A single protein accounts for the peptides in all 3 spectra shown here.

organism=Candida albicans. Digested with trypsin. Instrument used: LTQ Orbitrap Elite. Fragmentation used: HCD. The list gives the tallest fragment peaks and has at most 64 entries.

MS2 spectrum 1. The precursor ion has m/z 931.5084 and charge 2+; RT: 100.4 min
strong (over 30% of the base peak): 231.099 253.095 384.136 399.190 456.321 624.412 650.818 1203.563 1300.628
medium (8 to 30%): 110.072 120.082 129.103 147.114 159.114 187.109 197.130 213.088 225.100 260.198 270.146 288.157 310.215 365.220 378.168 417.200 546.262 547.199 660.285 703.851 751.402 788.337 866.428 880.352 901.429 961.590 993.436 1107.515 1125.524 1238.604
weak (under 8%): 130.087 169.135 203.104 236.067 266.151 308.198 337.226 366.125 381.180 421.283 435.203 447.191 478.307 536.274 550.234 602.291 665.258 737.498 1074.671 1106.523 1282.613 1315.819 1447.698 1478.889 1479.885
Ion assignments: 147.114 [y(1) +K], 260.198 [y(2) +L], 456.321 [y(4) +PV], 624.412 [y(6) +PA], 737.498 [y(7) +I], 961.590 [y(9) +SH], 1074.671 [y(10) +L], 1315.819 [y(12) +LQ], 1478.889 [y(13) +Y], 253.095 [b(2) +DH], 384.136 [b(3) +M], 547.199 [b(4) +Y], 660.285 [b(5) +L], 788.337 [b(6) +Q], 901.429 [b(7) +L], 1125.524 [b(9) +SH], 1238.604 [b(10) +I], 703.851 [b(12)++ +PA], 129.103 [y(1)-H2O], 130.087 [y(1)-NH3], 366.125 [b(3)-H2O], 1107.515 [b(9)-H2O], 225.100 [a(2)], 266.151 [int. PAP], 310.215 [int. PVL], 365.220 [int. PAPV], 478.307 [int. PAPVL], 110.072 [imm H], 1479.885 [y(13) isotope]
Possible identities:
1. DHMYLQLSHIPAPVLK, firm, 99%
Probably mixed in: SVTEFPPLLSQDDC[+57.0215]QK, charge 2, m/z 932.45; its peaks: 187.109 [b(2)], 288.157 [b(3)], 417.200 [b(4)], 435.203 [y(3)], 550.234 [y(4)], 665.258 [y(5)], 880.352 [y(7)], 993.436 [y(8)], 1106.523 [y(9)], 1300.628 [y(11)], 1447.698 [y(12)]

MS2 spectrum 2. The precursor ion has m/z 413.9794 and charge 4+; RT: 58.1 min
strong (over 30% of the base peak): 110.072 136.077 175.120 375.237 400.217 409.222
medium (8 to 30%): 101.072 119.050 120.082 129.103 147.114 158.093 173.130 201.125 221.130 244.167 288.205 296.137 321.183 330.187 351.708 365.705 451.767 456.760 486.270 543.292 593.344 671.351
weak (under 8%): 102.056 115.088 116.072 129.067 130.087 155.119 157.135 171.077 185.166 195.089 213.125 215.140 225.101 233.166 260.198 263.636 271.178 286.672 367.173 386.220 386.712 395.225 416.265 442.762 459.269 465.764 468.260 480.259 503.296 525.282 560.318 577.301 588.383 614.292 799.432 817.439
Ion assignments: 175.120 [y(1) +R], 288.205 [y(2) +L], 375.237 [y(3) +S], 503.296 [y(4) +Q], 560.318 [y(5) +G], 296.137 [b(3) +TGH], 367.173 [b(4) +A], 480.259 [b(5) +L], 593.344 [b(6) +L], 365.705 [b(7)++ +H], 817.439 [b(8) +S], 409.222 [b(8)++], 465.764 [b(9)++ +L], 158.093 [y(1)-NH3], 271.178 [y(2)-NH3], 486.270 [y(4)-NH3], 543.292 [y(5)-NH3], 799.432 [b(8)-H2O], 400.217 [b(8)-H2O++], 456.760 [b(9)-H2O++], 173.130 [int. SL-CO], 195.089 [int. GH], 201.125 [int. SL], 225.101 [int. HS], 101.072 [imm Q], 110.072 [imm H], 136.077 [imm Y]
Possible identities:
1. TGHALLHSLYGQSLR, firm, 99%

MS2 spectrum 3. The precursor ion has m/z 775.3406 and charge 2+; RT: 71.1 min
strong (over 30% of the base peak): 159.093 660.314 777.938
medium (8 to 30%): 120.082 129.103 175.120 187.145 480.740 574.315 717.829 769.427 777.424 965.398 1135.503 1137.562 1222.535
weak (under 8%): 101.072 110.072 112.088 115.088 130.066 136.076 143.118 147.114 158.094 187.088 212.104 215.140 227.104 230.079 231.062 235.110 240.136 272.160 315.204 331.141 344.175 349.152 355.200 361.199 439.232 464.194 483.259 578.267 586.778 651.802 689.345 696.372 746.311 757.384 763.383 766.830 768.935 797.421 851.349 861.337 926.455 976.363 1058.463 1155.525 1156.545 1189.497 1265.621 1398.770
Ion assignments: 175.120 [y(1) +R], 361.199 [y(2) +W], 574.315 [y(4) +VN], 689.345 [y(5) +D], 480.740 [y(7)++ +RD], 586.778 [y(9)++ +PD], 660.314 [y(10)++ +F], 717.829 [y(11)++ +D], 231.062 [b(2) +DD], 746.311 [b(6)], 861.337 [b(7) +D], 976.363 [b(8) +D], 1189.497 [b(10) +VN], 158.094 [y(1)-NH3], 344.175 [y(2)-NH3], 1058.463 [y(8)-NH3], 1155.525 [y(9)-NH3], 578.267 [y(9)-NH3++], 651.802 [y(10)-NH3++], 766.830 [p-NH3++], 112.088 [imm R-NH3], 120.082 [imm F], 159.093 [imm W]
Possible identities:
1. DDFPDRDDVNWR, firm, 99%
Probably mixed in: TLDNFDPEKQPNETSAVYTR, charge 3, m/z 775.71; its peaks: 215.140 [b(2)], 439.232 [y(3)], 696.372 [y(6)], 797.421 [y(7)], 1137.562 [y(10)], 1265.621 [y(11)]

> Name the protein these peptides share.
Succinate dehydrogenase [ubiquinone] flavoprotein subunit, mitochondrial (SDH12, Q5A1E8).

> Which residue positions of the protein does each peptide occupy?
TGHALLHSLYGQSLR (189-203), DHMYLQLSHIPAPVLK (355-370), DDFPDRDDVNWR (589-600).

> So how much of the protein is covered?
The coverage comes to 43 of 641 residues, or 7%.